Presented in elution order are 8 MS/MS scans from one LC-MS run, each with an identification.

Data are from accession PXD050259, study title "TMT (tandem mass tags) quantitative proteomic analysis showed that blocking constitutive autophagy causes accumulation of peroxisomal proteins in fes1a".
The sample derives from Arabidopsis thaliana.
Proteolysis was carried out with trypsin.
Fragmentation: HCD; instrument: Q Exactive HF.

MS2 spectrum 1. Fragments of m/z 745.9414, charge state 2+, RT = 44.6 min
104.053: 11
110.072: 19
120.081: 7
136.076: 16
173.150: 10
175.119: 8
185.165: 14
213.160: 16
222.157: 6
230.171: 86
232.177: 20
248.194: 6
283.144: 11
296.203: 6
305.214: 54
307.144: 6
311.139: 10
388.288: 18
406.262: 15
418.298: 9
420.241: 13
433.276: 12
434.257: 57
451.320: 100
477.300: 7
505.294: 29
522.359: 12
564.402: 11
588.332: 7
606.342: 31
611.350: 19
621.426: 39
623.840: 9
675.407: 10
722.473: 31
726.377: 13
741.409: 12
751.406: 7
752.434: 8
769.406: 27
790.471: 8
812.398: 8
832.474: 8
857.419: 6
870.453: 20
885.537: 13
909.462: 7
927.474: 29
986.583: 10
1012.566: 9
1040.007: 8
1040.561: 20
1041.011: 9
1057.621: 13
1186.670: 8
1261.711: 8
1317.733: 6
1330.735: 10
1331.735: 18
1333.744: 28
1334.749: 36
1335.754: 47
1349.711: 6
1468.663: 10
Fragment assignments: 136.076: Imm-Y, 305.214: cleaved tag, 406.262: a1, 434.257: b1, 451.320: y1, 477.300: a2, 505.294: b2, 564.402: y2, 588.332: b3-18, 606.342: b3, 621.426: y3, 722.473: y4, 741.409: a4, 769.406: b4, 870.453: b5, 885.537: y5, 909.462: b6-18, 927.474: b6, 986.583: y6, 1012.566: a7, 1040.561: b7, 1057.621: y7
Proposed sequence: [+304.2071]-EATYTGIK[+304.2071] - almost certain, 99%
Calculated mass: 1489.8637 Da; From protein: Methionine aminopeptidase 2B (MAP2B, Q56Y85); Residues: 243-250

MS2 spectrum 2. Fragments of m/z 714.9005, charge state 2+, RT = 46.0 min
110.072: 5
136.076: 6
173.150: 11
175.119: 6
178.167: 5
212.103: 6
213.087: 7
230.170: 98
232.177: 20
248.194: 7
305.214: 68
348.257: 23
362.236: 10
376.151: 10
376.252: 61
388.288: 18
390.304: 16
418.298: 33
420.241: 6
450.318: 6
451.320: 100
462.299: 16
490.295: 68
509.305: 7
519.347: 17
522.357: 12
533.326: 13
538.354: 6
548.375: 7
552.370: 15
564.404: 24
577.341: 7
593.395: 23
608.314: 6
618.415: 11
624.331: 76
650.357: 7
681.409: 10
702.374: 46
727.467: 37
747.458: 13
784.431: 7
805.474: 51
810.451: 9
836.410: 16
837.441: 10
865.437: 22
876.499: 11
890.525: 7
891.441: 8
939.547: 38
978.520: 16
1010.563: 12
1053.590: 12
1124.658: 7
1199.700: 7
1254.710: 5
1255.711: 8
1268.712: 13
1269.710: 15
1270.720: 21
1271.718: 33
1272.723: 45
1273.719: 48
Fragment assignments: 305.214: cleaved tag, 362.236: b1, 451.320: y1, 509.305: b2, 522.357: y2, 593.395: y3, 624.331: b3, 805.474: y5, 836.410: b5
Proposed sequence: [+304.2071]-GFDPDAAK[+304.2071] - almost certain, 99%
Calculated mass: 1427.7906 Da

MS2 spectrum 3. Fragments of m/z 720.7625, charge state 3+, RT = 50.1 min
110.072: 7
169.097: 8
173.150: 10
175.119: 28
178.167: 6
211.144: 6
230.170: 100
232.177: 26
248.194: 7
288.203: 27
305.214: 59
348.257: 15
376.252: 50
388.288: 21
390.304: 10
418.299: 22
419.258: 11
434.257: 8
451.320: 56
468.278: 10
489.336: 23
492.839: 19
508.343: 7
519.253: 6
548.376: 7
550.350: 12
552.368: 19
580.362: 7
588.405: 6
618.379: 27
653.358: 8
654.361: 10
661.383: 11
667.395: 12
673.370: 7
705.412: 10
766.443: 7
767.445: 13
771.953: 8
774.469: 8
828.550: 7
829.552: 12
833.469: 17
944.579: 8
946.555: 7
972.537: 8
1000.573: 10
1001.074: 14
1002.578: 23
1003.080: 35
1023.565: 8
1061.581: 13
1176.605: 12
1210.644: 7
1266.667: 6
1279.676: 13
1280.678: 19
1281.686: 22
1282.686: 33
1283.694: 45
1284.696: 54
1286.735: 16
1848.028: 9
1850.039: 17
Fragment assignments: 305.214: cleaved tag, 348.257: a1, 376.252: b1, 451.320: y1, 489.336: b2, 492.839: y3(2+), 550.350: y4(2+), 552.368: y2, 618.379: b3, 705.412: b4, 771.953: y8(2+), 833.469: b5, 946.555: b6, 1061.581: b7, 1176.605: b8
Proposed sequence: [+304.2071]-ALESQIDDK[+304.2071]TK[+304.2071] - almost certain, 99%
Calculated mass: 2159.2619 Da

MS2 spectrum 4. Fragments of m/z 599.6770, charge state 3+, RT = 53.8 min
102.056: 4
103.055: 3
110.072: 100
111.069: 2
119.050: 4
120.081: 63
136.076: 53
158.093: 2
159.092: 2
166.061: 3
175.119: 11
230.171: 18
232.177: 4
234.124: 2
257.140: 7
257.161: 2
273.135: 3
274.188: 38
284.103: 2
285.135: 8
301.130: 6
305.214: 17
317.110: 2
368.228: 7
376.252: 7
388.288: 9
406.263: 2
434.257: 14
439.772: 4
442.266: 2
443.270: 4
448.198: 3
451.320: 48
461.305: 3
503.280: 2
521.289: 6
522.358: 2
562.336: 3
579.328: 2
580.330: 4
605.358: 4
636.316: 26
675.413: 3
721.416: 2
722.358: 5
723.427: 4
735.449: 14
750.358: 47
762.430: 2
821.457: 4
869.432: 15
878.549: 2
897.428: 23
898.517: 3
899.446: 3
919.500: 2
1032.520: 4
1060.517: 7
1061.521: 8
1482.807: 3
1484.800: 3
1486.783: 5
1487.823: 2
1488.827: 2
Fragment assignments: 102.056: Imm-E, 158.093: y1-17, 159.092: Imm-W, 175.119: y1, 257.161: y2-17, 274.188: y2, 305.214: cleaved tag, 376.252: b1, 439.772: y5(2+), 562.336: b2, 675.413: b3, 762.430: b8(2+), 878.549: y5, 919.500: b5
Proposed sequence: [+304.2071]-AWLEDGK[+304.2071]DVR - highly likely, 90%
Calculated mass: 1796.0078 Da; From protein: Obg-like ATPase 1 (YchF1, Q9SA73); Residues: 193-202
Probable second peptide in the scan: [+304.2071]-ESDNFYHFK[+304.2071], charge 3, m/z 598.98; its peaks: 451.320: y1, 521.289: b2, 636.316: b3, 735.449: y3, 750.358: b4, 897.428: b5, 898.517: y4

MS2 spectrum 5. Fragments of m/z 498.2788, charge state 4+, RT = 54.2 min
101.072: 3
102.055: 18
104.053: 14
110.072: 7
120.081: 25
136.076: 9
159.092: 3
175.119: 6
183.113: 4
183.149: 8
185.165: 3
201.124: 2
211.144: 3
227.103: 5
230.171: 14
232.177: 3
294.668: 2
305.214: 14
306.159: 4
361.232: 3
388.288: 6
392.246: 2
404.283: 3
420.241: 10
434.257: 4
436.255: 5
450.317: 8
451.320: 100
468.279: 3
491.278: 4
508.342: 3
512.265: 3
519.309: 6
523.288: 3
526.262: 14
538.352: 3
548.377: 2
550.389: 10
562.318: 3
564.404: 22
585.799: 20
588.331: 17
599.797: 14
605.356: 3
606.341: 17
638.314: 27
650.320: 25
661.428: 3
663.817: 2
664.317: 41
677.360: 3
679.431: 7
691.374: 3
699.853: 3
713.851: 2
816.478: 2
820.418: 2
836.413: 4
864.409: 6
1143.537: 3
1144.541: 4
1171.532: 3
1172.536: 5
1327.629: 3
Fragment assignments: 102.055: Imm-E, 104.053: Imm-M, 120.081: Imm-F, 305.214: cleaved tag, 392.246: b1, 451.320: y1, 523.288: b2, 526.262: b7(2+), 564.404: y2, 599.797: b8(2+), 664.317: b9(2+), 713.851: b10(2+), 1327.629: b9
Proposed sequence: [+304.2071]-SMREEGGFEVIK[+304.2071] - almost certain, 99%
Calculated mass: 1989.0850 Da

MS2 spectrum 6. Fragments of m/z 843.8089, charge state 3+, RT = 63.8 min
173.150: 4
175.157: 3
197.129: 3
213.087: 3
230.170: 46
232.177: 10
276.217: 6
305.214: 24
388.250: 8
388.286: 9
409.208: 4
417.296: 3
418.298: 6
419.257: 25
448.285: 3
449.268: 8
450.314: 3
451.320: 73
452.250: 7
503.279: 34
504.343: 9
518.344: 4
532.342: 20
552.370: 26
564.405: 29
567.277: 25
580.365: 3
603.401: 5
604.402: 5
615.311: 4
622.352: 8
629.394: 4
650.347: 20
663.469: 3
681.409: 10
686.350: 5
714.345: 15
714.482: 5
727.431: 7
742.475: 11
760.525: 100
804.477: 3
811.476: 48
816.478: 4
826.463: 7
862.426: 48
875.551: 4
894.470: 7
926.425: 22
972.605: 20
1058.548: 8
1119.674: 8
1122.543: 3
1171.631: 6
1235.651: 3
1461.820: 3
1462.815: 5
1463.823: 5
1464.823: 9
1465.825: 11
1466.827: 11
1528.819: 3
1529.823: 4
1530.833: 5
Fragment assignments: 305.214: cleaved tag, 419.257: b1, 504.343: a2, 532.342: b2, 580.365: y2, 629.394: b3, 714.482: a4, 727.431: y3, 742.475: b4, 894.470: y10(2+)
Proposed sequence: [+304.2071]-NLPIPADDK[+304.2071]DDFK[+304.2071]E - highly likely, 90%
Calculated mass: 2528.3944 Da
Probable second peptide in the scan: [+304.2071]-M[+15.9949]DFPDPVIK[+304.2071], charge 2, m/z 843.47; its peaks: 451.320: y1, 564.405: y2, 567.277: b2, 663.469: y3, 714.345: b3, 760.525: y4, 875.551: y5, 926.425: b5, 972.605: y6, 1119.674: y7, 1122.543: b7

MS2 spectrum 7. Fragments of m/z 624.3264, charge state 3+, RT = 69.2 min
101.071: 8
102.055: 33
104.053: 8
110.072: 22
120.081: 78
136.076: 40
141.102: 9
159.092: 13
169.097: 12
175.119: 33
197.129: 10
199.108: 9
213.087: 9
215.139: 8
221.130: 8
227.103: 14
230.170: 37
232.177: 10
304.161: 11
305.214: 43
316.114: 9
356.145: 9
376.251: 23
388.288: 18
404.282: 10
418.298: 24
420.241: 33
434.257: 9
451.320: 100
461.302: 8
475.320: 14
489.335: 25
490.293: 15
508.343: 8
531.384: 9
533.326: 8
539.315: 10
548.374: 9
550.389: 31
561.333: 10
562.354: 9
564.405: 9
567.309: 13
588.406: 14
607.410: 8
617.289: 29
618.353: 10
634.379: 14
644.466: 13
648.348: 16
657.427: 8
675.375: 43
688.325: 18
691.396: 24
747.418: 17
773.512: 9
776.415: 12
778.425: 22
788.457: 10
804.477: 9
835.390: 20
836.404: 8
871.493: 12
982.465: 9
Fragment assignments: 101.071: Imm-Q, 102.055: Imm-E, 120.081: Imm-F, 175.119: y1, 304.161: y2, 305.214: cleaved tag, 490.293: b2, 561.333: b3, 617.289: y5, 618.353: b4, 675.375: b5, 688.325: y6, 788.457: b6, 835.390: y7, 871.493: b7-18, 982.465: y8
Proposed sequence: [+304.2071]-GQAGGLTFFAPSEER - almost certain, 99%
Calculated mass: 1869.9546 Da

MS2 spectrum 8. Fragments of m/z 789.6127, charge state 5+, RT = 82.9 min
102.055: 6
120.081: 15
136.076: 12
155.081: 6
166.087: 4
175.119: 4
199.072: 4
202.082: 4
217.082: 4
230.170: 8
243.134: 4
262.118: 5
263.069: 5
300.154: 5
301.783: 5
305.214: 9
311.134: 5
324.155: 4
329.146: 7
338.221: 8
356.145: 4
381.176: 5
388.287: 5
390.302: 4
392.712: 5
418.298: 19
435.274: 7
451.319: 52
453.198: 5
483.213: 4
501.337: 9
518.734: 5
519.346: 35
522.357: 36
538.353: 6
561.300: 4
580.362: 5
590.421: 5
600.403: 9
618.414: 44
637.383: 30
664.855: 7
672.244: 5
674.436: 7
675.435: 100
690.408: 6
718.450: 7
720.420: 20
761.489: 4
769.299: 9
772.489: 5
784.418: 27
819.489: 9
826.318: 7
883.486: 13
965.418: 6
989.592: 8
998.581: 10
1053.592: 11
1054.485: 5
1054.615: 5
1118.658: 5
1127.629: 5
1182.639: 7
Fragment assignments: 102.055: Imm-E, 120.081: Imm-F, 155.081: internal GP, 199.072: internal SE-18, 202.082: internal NS, 217.082: internal SE, 243.134: internal IE, 262.118: internal NF, 263.069: internal M[+15.9949]D, 300.154: internal IEG, 305.214: cleaved tag, 324.155: internal PPE, 356.145: internal PEE, 381.176: internal GPPE, 390.302: a1, 392.712: y4(2+), 418.298: b1, 451.319: y1, 453.198: internal PPEE, 501.337: b2-18, 519.346: b2, 522.357: y2, 590.421: a3, 600.403: b3-18, 618.414: b3, 637.383: y3, 672.244: internal PEENSD, 675.435: b4, 720.420: y4-64, 772.489: b5, 784.418: y4, 819.489: y5-64, 883.486: y5, 989.592: y7-64, 998.581: b7, 1053.592: y7, 1127.629: b8, 1182.639: y8
Proposed sequence: [+304.2071]-LTVGPPEENSDITAVVSESSANFIEGLVM[+15.9949]DAK[+304.2071] - highly likely, 90%
Calculated mass: 3943.0269 Da